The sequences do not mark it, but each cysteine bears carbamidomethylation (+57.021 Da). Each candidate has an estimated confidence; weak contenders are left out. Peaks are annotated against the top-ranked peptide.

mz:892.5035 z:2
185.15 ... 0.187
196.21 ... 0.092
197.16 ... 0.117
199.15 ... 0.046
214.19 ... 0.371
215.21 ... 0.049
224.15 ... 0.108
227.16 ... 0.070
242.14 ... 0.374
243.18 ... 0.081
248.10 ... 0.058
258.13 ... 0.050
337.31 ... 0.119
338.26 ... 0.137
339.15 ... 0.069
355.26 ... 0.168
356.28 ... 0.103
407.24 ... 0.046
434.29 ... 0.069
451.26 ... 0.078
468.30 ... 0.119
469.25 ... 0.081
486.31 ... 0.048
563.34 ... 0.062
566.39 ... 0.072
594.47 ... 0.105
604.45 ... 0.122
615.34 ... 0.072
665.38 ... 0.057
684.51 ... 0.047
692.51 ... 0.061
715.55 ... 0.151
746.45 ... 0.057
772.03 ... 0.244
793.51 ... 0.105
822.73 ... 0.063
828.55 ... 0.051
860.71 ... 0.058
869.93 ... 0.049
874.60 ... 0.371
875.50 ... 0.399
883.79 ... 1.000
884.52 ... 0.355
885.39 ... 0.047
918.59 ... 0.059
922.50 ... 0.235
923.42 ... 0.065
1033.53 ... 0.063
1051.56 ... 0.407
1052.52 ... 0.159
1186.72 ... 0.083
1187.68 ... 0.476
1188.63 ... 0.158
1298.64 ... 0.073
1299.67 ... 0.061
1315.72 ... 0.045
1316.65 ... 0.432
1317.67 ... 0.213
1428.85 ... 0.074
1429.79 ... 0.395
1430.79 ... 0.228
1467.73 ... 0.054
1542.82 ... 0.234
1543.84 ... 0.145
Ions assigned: y1 185.15, y3 434.29, y4 563.34, y5 692.51, y6 793.51, y7 922.50, y8 1051.56, y9 1187.68, y9^2 594.47, y10 1316.65, y11 1429.79, y12 1542.82, y12^2 772.03, y13^2 828.55, b2 242.14, b3 355.26, b4 468.30, y8-18 1033.53, y10-18 1298.64, b2-18 224.15, b3-18 337.31, b3-17 338.26, b4-17 451.26, a2 214.19, b6-18 or y11^2 715.55, prec-18^2 883.79, y7 isotope 923.42, y8 isotope 1052.52, y9 isotope 1188.63, y10 isotope 1317.67, y11 isotope 1430.79, y12 isotope 1543.84
Proposed peptide: QIILEK[+8.0142]EETEELK[+8.0142]R[+10.0083] (99%)
Modified residues: a heavy SILAC label on K6, a heavy SILAC label on K13 and a heavy SILAC label on R14; Monoisotopic mass: 1782.9937 Da; Precursor error: -0.7 ppm; Intensity explained: 69%; Bonds covered: 12 of 13; Protein: X-ray repair cross-complementing protein 6 (XRCC6, P12956); Protein positions: 326-339; Precursor neutral mass: 1782.992 Da; Residues whose order the peaks leave open: L12-K13

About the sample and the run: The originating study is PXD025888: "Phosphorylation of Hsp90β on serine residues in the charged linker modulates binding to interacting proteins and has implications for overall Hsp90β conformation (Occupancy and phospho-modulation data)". The sample analysed here came from Homo sapiens. Mass spectrometer used: Orbitrap Fusion. Expect fragment mass errors of up to 0.5 m/z.